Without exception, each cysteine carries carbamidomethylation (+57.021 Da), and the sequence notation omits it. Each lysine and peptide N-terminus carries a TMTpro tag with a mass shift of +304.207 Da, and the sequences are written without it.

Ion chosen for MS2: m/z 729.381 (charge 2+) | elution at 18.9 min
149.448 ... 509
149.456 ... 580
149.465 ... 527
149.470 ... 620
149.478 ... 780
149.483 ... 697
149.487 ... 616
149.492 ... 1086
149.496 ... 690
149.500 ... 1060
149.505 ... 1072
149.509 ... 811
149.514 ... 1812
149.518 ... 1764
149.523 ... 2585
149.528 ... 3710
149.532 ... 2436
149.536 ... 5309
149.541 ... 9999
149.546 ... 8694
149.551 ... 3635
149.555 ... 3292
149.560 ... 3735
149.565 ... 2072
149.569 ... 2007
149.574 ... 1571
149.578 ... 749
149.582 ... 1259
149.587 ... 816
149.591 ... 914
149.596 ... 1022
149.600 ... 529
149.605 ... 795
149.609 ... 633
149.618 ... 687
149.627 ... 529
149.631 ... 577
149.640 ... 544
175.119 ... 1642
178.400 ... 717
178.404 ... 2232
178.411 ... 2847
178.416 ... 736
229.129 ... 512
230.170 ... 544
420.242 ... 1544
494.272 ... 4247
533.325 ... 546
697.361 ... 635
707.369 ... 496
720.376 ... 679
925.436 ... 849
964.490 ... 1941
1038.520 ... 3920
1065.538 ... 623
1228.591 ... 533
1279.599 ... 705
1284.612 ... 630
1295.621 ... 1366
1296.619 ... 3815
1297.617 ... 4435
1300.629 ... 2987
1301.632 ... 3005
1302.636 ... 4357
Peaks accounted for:
y1 +R 175.119
y4 +TFA 494.272
y8 925.436
y9 +I 1038.520
b1 +D 420.242
b2 +I 533.325
b6 964.490
b7 +T 1065.538
y2-NH3 229.129
p-H2O++ 720.376
Best hit: DITNTDTFAR, likely

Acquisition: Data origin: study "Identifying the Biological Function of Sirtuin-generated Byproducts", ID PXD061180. Derived from Homo sapiens. Experimental condition: strain: HCT116; material: cell lysate; extract: soluble fraction after 48-58 °C heat gradient; multiplexed treatments: water control, O-acetyl-ADP-ribose, ADP-ribose, nicotinamide, NAD, AMP (1 mM each). The proteins had been digested by trypsin. Measured on Orbitrap Fusion Lumos (HCD).